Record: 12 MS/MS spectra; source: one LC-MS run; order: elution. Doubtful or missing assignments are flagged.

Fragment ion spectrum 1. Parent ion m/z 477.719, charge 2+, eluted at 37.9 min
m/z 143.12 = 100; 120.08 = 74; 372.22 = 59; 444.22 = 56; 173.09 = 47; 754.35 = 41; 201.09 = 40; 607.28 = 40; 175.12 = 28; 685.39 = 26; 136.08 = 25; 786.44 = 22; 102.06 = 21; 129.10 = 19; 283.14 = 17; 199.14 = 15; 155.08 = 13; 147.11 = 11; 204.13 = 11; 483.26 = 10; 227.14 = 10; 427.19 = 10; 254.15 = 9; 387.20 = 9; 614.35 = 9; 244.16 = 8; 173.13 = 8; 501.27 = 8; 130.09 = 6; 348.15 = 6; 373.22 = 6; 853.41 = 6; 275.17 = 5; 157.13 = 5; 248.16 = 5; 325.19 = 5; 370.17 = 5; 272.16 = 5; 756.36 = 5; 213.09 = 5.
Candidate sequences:
- AEFYGPDR | near certain
Chemical formula: C43H59N11O14 | Matched intensity: 52% | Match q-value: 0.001
Ion assignments:
| m/z | ion |
|---|---|
| 175.12 | y1+ |
| 387.20 | y3+ |
| 444.22 | y4+ |
| 607.28 | y5+ |
| 754.35 | y6+ |
| 201.09 | b2+ |
| 348.15 | b3+ |
| 370.17 | y3-NH3+ |
| 427.19 | y4-NH3+ |
| 173.09 | a2+ |
| 155.08 | internal GP |
| 213.09 | internal PD |
| 102.06 | immonium E |
| 120.08 | immonium F |
| 136.08 | immonium Y |

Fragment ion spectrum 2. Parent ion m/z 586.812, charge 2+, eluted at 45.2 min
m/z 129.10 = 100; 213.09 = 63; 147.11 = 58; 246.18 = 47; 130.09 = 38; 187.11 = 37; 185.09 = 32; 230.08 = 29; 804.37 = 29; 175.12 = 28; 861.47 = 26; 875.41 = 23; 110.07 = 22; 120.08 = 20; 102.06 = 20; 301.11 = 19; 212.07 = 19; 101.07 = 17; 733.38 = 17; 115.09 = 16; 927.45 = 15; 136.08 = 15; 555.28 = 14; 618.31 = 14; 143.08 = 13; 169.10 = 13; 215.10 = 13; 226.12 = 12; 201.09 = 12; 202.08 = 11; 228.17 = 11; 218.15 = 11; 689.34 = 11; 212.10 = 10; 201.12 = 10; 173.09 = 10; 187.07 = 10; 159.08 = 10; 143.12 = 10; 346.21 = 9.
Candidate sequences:
- (+26)-DAVKDVASDVK | likely
Ion assignments:
| m/z | ion |
|---|---|
| 147.11 | y1+ |
| 246.18 | y2+ |
| 733.38 | y7+ |
| 861.47 | y8+ |
| 213.09 | b2+ |
| 555.28 | b5+ |
| 927.45 | b9+ |
| 129.10 | y1-H2O+ |
| 130.09 | y1-NH3+ |
| 228.17 | y2-H2O+ |
| 185.09 | a2+ |

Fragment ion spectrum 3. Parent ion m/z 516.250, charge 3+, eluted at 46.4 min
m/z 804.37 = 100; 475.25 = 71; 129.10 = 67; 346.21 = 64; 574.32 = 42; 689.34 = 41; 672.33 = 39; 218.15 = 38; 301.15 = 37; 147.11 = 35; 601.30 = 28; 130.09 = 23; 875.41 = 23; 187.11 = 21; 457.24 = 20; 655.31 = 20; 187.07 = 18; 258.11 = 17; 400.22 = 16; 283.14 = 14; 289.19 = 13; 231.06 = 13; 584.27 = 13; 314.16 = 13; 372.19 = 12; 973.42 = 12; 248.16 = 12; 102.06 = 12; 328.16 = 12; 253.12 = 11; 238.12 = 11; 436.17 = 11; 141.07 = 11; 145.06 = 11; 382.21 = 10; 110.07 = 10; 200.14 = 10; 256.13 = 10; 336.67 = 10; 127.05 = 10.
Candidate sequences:
- (cam)-DKVSNAADDVEGAAK | likely
Ion assignments:
| m/z | ion |
|---|---|
| 147.11 | y1+ |
| 218.15 | y2+ |
| 289.19 | y3+ |
| 346.21 | y4+ |
| 475.25 | y5+ |
| 574.32 | y6+ |
| 689.34 | y7+ |
| 804.37 | y8+ |
| 875.41 | y9+ |
| 301.15 | b2+ |
| 400.22 | b3+ |
| 601.30 | b5+ |
| 672.33 | b6+ |
| 336.67 | b6++ |
| 372.19 | b7++ |
| 973.42 | b9+ |
| 129.10 | y1-H2O+ |
| 130.09 | y1-NH3+ |
| 200.14 | y2-H2O+ |
| 457.24 | y5-H2O+ |
| 283.14 | b2-H2O+ |
| 382.21 | b3-H2O+ |
| 584.27 | b5-NH3+ |
| 655.31 | b6-NH3+ |
| 328.16 | b6-NH3++ |
| 145.06 | a1+ |
| 187.07 | internal AD |
| 187.11 | internal VS |
| 231.06 | internal DD |
| 258.11 | internal AAD |
| 102.06 | immonium E |

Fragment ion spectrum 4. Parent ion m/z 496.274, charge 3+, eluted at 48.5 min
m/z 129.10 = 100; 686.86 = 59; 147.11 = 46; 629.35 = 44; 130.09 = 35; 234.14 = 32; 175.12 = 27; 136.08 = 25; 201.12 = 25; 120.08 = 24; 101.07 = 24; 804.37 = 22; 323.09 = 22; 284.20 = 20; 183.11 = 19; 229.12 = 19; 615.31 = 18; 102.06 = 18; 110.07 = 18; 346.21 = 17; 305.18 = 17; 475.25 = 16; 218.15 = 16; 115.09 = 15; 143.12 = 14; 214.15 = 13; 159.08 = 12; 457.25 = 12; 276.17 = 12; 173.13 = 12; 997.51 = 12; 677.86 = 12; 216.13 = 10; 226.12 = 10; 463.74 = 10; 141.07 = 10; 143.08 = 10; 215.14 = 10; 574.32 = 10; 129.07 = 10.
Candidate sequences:
- IDSLRPGASAAAAASK picked at isotope +1 | very likely
Chemical formula: C62H108N20O22 | Matched intensity: 48% | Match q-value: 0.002
Ion assignments:
| m/z | ion |
|---|---|
| 147.11 | y1+ |
| 234.14 | y2+ |
| 305.18 | y3+ |
| 629.35 | y14++ |
| 686.86 | y15++ |
| 229.12 | b2+ |
| 129.10 | y1-H2O+ |
| 130.09 | y1-NH3+ |
| 216.13 | y2-H2O+ |
| 677.86 | y15-H2O++ |
| 201.12 | a2+ |
| 226.12 | internal PGA |

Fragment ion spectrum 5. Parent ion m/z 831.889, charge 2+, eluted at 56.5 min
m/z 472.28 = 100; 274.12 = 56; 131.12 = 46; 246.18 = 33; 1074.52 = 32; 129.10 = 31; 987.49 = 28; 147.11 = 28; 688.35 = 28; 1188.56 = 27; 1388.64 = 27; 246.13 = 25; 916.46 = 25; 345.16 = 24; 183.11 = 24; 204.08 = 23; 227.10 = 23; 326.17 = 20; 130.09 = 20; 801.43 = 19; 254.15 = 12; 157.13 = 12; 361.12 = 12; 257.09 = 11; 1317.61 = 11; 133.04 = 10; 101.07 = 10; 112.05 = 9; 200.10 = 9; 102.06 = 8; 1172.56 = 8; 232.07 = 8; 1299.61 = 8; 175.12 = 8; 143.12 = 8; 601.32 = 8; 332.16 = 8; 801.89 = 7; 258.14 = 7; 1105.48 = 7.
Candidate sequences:
- LC(cam)AENSADLSEPEVK picked at isotope +1 | near certain
Chemical formula: C68H112N18O28S | Matched intensity: 77% | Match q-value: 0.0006
Ion assignments:
| m/z | ion |
|---|---|
| 147.11 | y1+ |
| 246.18 | y2+ |
| 472.28 | y4+ |
| 601.32 | y5+ |
| 688.35 | y6+ |
| 801.43 | y7+ |
| 916.46 | y8+ |
| 987.49 | y9+ |
| 1074.52 | y10+ |
| 1188.56 | y11+ |
| 1317.61 | y12+ |
| 1388.64 | y13+ |
| 274.12 | b2+ |
| 345.16 | b3+ |
| 129.10 | y1-H2O+ |
| 130.09 | y1-NH3+ |
| 1299.61 | y12-H2O+ |
| 246.13 | a2+ |
| 204.08 | internal C(cam)A-CO |
| 227.10 | internal EP |
| 232.07 | internal C(cam)A |
| 326.17 | internal PEV |
| 361.12 | internal C(cam)AE |
| 102.06 | immonium E |
| 133.04 | immonium C(cam) |

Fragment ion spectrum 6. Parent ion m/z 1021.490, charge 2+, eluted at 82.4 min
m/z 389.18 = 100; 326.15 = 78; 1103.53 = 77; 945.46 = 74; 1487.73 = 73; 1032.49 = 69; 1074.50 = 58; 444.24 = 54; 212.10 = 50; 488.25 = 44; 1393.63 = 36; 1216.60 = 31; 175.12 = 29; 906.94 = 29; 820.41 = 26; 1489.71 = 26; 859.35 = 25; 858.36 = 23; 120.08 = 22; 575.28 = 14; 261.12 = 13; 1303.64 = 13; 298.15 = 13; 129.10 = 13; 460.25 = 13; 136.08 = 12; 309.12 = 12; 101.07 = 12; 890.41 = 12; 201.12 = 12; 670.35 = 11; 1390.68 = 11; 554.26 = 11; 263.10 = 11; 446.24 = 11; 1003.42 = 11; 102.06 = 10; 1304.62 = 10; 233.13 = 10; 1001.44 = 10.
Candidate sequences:
- DLPNNPSSIASPTTAEVGDR picked at isotope +1 | very likely
Chemical formula: C84H137N25O34 | Matched intensity: 44% | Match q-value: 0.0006
Ion assignments:
| m/z | ion |
|---|---|
| 175.12 | y1+ |
| 446.24 | y4+ |
| 575.28 | y5+ |
| 945.46 | y9+ |
| 1032.49 | y10+ |
| 1103.53 | y11+ |
| 1303.64 | y13+ |
| 1390.68 | y14+ |
| 1487.73 | y15+ |
| 906.94 | y18++ |
| 554.26 | b5+ |
| 201.12 | a2+ |
| 326.15 | internal PNN |
| 102.06 | immonium E |

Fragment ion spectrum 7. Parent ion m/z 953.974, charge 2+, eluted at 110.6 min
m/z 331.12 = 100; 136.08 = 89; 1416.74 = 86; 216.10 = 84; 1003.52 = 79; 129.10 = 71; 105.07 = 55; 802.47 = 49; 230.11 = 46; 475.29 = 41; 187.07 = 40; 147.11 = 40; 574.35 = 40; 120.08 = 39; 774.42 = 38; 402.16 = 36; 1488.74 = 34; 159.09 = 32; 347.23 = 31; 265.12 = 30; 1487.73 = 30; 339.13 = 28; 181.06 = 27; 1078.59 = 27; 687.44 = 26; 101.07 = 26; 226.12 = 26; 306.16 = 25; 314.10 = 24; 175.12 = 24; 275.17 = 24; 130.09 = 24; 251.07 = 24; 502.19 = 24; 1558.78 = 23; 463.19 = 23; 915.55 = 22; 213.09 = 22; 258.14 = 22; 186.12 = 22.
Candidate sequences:
- WFEENVVPASLYNKPN | toss-up
Ion assignments:
| m/z | ion |
|---|---|
| 230.11 | y2+ |
| 1003.52 | y9+ |
| 463.19 | b3+ |
| 213.09 | y2-NH3+ |
| 306.16 | a2+ |
| 120.08 | immonium F |
| 136.08 | immonium Y |
| 159.09 | immonium W |

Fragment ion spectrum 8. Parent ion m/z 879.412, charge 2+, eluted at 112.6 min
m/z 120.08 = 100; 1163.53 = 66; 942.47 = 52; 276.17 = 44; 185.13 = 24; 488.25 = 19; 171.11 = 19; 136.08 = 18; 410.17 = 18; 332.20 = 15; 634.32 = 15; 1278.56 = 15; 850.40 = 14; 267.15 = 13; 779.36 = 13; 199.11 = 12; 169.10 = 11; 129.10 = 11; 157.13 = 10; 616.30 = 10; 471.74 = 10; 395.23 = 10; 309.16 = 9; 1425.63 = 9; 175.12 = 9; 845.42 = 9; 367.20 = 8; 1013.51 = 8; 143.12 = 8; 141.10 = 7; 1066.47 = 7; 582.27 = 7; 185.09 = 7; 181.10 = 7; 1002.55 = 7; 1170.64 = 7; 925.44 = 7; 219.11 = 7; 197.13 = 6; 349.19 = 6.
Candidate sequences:
- LAFFDPSEAYQPDTR picked at isotope +1 | near certain
Chemical formula: C80H113N19O26 | Matched intensity: 63% | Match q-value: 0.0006
Ion assignments:
| m/z | ion |
|---|---|
| 175.12 | y1+ |
| 276.17 | y2+ |
| 488.25 | y4+ |
| 616.30 | y5+ |
| 779.36 | y6+ |
| 850.40 | y7+ |
| 1066.47 | y9+ |
| 1163.53 | y10+ |
| 582.27 | y10++ |
| 1278.56 | y11+ |
| 1425.63 | y12+ |
| 185.13 | b2+ |
| 332.20 | b3+ |
| 157.13 | a2+ |
| 185.09 | internal PS |
| 219.11 | internal AF |
| 410.17 | internal FFD |
| 120.08 | immonium F |
| 136.08 | immonium Y |

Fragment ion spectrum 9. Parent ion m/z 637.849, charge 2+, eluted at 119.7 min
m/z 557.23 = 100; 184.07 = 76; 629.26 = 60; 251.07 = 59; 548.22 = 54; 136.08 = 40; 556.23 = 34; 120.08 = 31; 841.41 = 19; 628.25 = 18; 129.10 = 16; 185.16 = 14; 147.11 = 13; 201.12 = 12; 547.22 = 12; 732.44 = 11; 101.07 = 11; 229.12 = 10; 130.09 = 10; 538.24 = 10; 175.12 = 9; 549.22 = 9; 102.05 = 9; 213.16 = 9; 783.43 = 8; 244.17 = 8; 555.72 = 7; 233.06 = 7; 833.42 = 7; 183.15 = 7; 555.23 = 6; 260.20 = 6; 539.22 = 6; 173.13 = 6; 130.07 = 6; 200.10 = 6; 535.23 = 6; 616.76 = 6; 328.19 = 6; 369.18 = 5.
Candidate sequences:
- LDVLSDLEEIK picked at isotope +1 | very likely
Chemical formula: C56H96N12O21 | Matched intensity: 12% | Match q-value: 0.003
Ion assignments:
| m/z | ion |
|---|---|
| 147.11 | y1+ |
| 260.20 | y2+ |
| 833.42 | y7+ |
| 229.12 | b2+ |
| 328.19 | b3+ |
| 129.10 | y1-H2O+ |
| 130.09 | y1-NH3+ |
| 201.12 | a2+ |
| 102.05 | immonium E |

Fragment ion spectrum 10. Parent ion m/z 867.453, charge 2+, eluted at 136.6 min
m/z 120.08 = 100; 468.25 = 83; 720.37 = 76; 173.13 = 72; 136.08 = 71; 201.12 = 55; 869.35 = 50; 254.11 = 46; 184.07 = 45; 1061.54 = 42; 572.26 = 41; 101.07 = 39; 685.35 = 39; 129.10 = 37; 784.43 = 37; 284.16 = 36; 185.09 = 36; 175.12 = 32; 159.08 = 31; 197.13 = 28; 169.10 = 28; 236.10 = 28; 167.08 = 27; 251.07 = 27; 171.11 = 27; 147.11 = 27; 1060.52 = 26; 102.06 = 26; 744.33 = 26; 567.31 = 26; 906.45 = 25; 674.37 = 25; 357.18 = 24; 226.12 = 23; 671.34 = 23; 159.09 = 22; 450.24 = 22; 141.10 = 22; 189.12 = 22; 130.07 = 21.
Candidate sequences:
- LGADSGALVFEPSSLTVA | very likely
Chemical formula: C77H124N18O27 | Matched intensity: 20% | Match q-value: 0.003
Ion assignments:
| m/z | ion |
|---|---|
| 189.12 | y2+ |
| 674.37 | y7+ |
| 171.11 | b2+ |
| 357.18 | b4+ |
| 572.26 | b7+ |
| 685.35 | b8+ |
| 102.06 | immonium E |
| 120.08 | immonium F |

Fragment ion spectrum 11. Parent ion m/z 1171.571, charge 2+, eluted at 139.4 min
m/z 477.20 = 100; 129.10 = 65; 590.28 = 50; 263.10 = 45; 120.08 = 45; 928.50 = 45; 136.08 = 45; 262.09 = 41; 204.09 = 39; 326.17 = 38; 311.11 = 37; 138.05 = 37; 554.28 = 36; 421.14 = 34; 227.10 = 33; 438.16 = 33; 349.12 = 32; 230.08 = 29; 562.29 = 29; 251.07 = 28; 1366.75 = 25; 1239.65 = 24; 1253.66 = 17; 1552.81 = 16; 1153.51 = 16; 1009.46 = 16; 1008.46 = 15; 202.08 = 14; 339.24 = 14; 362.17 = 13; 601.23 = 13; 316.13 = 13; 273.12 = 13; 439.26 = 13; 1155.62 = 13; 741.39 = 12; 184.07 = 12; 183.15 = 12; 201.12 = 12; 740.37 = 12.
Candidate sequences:
- FDVDIKPLPEVIDASTYM(ox)NSA picked at isotope +1 | near certain
Chemical formula: C104H161N23O36S | Matched intensity: 70% | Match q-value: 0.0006
Ion assignments:
| m/z | ion |
|---|---|
| 438.16 | y4+ |
| 601.23 | y5+ |
| 263.10 | b2+ |
| 362.17 | b3+ |
| 477.20 | b4+ |
| 590.28 | b5+ |
| 928.50 | b8+ |
| 1253.66 | b11+ |
| 1366.75 | b12+ |
| 741.39 | b13++ |
| 1552.81 | b14+ |
| 273.12 | y3-H2O+ |
| 421.14 | y4-NH3+ |
| 562.29 | a5+ |
| 184.07 | internal NS-H2O |
| 202.08 | internal NS |
| 227.10 | internal PE |
| 262.09 | internal M(ox)N |
| 311.11 | internal YM(ox) |
| 326.17 | internal PEV |
| 339.24 | internal IKP |
| 349.12 | internal M(ox)NS |
| 554.28 | internal PEVID |
| 120.08 | immonium F |
| 136.08 | immonium Y |

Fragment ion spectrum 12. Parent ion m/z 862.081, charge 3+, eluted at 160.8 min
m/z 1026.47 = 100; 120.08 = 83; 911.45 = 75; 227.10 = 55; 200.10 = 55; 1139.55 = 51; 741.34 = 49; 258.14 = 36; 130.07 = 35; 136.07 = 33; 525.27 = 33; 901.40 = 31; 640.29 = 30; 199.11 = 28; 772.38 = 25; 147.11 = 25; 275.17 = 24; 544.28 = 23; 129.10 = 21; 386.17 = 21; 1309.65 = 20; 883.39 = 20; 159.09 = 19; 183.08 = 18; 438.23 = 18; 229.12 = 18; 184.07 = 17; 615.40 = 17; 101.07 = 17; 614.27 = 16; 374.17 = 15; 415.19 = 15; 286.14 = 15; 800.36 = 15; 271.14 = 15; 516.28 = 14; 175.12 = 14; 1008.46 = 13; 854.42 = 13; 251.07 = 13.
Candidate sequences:
- AQADLDWTPEFGLIDGLTDSYQK picked at isotope +1 | near certain
Chemical formula: C116H171N27O40 | Matched intensity: 84% | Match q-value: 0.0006
Ion assignments:
| m/z | ion |
|---|---|
| 147.11 | y1+ |
| 275.17 | y2+ |
| 438.23 | y3+ |
| 640.29 | y5+ |
| 741.34 | y6+ |
| 854.42 | y7+ |
| 911.45 | y8+ |
| 1026.47 | y9+ |
| 1139.55 | y10+ |
| 1309.65 | y12+ |
| 200.10 | b2+ |
| 271.14 | b3+ |
| 386.17 | b4+ |
| 614.27 | b6+ |
| 800.36 | b7+ |
| 901.40 | b8+ |
| 129.10 | y1-H2O+ |
| 258.14 | y2-NH3+ |
| 1008.46 | y9-H2O+ |
| 183.08 | b2-NH3+ |
| 883.39 | b8-H2O+ |
| 199.11 | internal TP |
| 227.10 | internal PE |
| 229.12 | internal DL |
| 286.14 | internal IDG |
| 374.17 | internal PEF |
| 544.28 | internal PEFGL |
| 101.07 | immonium Q |
| 120.08 | immonium F |
| 136.07 | immonium Y |
| 159.09 | immonium W |

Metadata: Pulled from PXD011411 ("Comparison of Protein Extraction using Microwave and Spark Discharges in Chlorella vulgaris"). The sample under study is from Chlorella vulgaris. Proteins were digested with trypsin. For these measurements the instrument was Q Exactive and fragmentation was done by HCD.